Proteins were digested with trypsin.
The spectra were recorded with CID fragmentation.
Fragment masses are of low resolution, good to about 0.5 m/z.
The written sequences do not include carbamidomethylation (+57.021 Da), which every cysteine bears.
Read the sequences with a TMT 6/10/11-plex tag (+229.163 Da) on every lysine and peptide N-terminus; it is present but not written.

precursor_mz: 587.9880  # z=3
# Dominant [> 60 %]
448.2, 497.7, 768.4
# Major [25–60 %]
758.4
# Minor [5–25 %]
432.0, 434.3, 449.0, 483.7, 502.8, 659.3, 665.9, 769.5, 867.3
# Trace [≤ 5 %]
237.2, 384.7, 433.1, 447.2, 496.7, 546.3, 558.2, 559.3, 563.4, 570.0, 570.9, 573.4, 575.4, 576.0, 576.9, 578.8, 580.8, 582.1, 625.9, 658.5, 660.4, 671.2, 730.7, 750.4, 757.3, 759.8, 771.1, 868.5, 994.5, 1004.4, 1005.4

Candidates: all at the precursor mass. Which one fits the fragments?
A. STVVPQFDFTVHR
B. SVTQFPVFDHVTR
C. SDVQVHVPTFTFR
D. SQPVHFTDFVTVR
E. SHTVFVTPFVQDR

Answer: C
Matched ions (b and y): 2 for A, 1 for B, 16 for C, 3 for D and 1 for E.

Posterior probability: 0.99
Interpreted peaks: 768.4 [y6] | 384.7 [y6++] | 867.3 [y7] | 434.3 [y7++] | 1004.4 [y8] | 502.8 [y8++] | 665.9 [y11++] | 432.0 [b2] | 659.3 [b4] | 758.4 [b5] | 448.2 [b6++] | 994.5 [b7] | 497.7 [b7++] | 546.3 [b8++] | 582.1 [parent-H2O+++] | 433.1 [b2 iso1] | 660.4 [b4 iso1] | 769.5 [y6 iso1] | 868.5 [y7 iso1] | 1005.4 [y8 iso1]